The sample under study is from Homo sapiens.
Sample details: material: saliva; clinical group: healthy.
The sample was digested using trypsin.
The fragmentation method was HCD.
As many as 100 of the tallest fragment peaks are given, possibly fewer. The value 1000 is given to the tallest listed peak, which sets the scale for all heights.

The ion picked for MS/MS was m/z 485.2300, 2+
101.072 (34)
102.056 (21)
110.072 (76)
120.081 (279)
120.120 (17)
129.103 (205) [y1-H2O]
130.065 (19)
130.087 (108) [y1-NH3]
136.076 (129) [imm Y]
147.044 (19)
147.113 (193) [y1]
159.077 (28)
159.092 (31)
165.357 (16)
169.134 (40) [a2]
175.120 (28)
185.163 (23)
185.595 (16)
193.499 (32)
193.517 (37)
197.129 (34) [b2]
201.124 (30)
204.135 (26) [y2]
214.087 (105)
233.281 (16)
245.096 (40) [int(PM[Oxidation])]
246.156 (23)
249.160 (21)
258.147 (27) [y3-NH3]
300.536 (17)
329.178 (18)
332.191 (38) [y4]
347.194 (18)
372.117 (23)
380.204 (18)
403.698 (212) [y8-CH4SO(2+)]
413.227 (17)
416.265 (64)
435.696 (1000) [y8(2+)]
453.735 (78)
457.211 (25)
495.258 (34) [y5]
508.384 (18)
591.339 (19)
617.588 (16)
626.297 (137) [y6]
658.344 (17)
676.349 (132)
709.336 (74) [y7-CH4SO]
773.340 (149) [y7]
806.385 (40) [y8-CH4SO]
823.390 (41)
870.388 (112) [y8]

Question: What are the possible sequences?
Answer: VPM[Oxidation]MYGAGK (confidence 95%)

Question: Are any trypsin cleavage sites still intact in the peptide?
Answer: None present.

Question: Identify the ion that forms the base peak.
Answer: Ion: y8(2+). m/z: 435.696. Corresponds to the last 8 residues (PMMYGAGK), charge 2+.

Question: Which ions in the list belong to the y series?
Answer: y1, y2, y4, y5, y6, y7 and y8.